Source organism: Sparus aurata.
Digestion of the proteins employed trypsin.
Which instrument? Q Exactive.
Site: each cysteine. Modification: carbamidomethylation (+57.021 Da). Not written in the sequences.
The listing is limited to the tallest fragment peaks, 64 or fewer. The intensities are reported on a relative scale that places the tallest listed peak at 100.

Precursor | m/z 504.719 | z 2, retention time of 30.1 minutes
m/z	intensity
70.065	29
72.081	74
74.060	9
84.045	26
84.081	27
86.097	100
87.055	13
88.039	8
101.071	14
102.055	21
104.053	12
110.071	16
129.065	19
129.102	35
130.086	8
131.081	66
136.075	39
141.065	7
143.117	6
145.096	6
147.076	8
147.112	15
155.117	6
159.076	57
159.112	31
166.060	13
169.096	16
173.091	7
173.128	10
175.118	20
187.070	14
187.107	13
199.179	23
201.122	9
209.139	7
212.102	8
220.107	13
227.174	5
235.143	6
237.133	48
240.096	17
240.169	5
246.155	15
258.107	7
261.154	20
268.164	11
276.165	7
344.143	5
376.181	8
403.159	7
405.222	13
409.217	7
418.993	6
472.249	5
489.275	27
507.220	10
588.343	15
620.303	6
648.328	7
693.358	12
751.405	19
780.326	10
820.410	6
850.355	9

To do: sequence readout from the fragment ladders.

Charge 2+ and m/z 504.719 put the neutral mass of the precursor at 1007.423 Da.

Series: y; read from: C-terminus; start: water plus a proton (19.018):
y1 147.112: +128.094 = K
y2 261.154: +114.042 = N
y3 376.181: +115.027 = D
y4 507.220: +131.039 = M
y5 620.303: +113.083 = L/I
y7 850.355: +230.052 = tentatively D + D
Subtract the last y ion from the whole peptide (MH+): 158.08 = a gap consistent with A + S, or G + T

Sequence with mass gaps: [158.08][230.052]LMDNK. Each L may be isoleucine.

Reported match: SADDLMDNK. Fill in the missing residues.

SA accounts for the 158.08 gap (calc. 158.069).
DD accounts for the 230.052 gap (calc. 230.054).
Calculated mass 1007.423 Da; observed 1007.423 Da.

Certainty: 0.99
Peak annotations: 147.11 (y1), 261.15 (y2), 376.18 (y3), 507.22 (y4), 620.30 (y5), 850.36 (y7), 159.08 (b2), 129.10 (y1-H2O), 130.09 (y1-NH3), 141.07 (b2-H2O), 131.08 (a2), 344.14 (DDL internal), 84.08 (imm. K-NH3), 86.10 (imm. L/I), 87.06 (imm. N), 88.04 (imm. D), 104.05 (imm. M)